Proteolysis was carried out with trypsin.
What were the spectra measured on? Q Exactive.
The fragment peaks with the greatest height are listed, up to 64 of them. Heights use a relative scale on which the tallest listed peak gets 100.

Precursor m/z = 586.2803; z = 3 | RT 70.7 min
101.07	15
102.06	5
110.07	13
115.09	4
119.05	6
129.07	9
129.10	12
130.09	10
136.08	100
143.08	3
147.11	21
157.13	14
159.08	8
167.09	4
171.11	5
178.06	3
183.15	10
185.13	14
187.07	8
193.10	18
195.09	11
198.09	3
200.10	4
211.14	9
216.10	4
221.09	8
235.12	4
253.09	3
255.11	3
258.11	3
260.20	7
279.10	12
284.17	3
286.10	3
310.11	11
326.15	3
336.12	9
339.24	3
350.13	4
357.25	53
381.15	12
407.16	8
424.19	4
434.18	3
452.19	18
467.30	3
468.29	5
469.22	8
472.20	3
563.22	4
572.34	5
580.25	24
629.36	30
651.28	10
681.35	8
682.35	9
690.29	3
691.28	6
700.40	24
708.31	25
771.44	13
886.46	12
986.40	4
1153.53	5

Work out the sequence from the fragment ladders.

The neutral mass calculated from the precursor m/z 586.2803 and charge 3+ is 1755.819 Da.

y series read C-terminus first; origin at water plus a proton (19.018):
y1 147.11: +128.09 = K
y2 260.20: +113.09 = L/I
y3 357.25: +97.05 = P
y5 572.34: +215.09 = possibly N + T, or Q + S
y6 629.36: +57.02 = G
y7 700.40: +71.04 = A
y8 771.44: +71.04 = A
y9 886.46: +115.02 = D
Final y -> MH+: 870.37 = a gap (residues unknown)

Reading the b ions from the N-terminus, with a proton (1.007) as the start:
b2 195.09: +194.08 = possibly G + H
b3 310.11: +115.02 = D
b4 381.15: +71.04 = A
b5 452.19: +71.04 = A
b6 580.25: +128.06 = Q
b7 651.28: +71.03 = A
b8 708.31: +57.03 = G
b10 986.40: +278.09 = possibly D + Y, or F + M, or M + M(+15.99)

Joining the ladders at b 708.31 and y 886.46: 163.06 = Y

The steps fix (194.08 Da)DAAQAGYDAAG(215.09 Da)PLK, where a mass stands for residues that they leave open. Each L may be isoleucine.

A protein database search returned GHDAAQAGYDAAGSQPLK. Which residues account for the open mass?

- GH: calculated 194.080, observed 194.08
- SQ: calculated 215.091, observed 215.09
Its calculated mass is 1755.818 Da, and the precursor gives 1755.819.

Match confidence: almost certain
Annotated peaks:
136.08	imm(Y)
357.25	y3
629.36	y6
708.31	b8
700.40	y7
580.25	b6
147.11	y1
452.19	b5
193.10	int GY-CO
101.07	imm(Q)
771.44	y8
110.07	imm(H)
129.10	y1-H2O
886.46	y9
381.15	b4
279.10	int YD
195.09	b2
310.11	b3
183.15	int PL-CO
130.09	y1-NH3
651.28	b7
336.12	int GYD
129.07	int AG
211.14	int PL
221.09	int GY
159.08	int DA-CO
407.16	int AGYD
187.07	int DA
260.20	y2
691.28	b8-NH3
468.29	y4-NH3
572.34	y5
986.40	b10
115.09	int AA-CO
167.09	a2
350.13	int YDA
424.19	a5
200.10	int AQ
216.10	int SQ
563.22	b6-NH3
326.15	b7++
143.08	int AA
690.29	b8-H2O
339.24	y3-H2O
467.30	y4-H2O
253.09	int HD
258.11	int DAA
198.09	int SQ-H2O
434.18	b5-H2O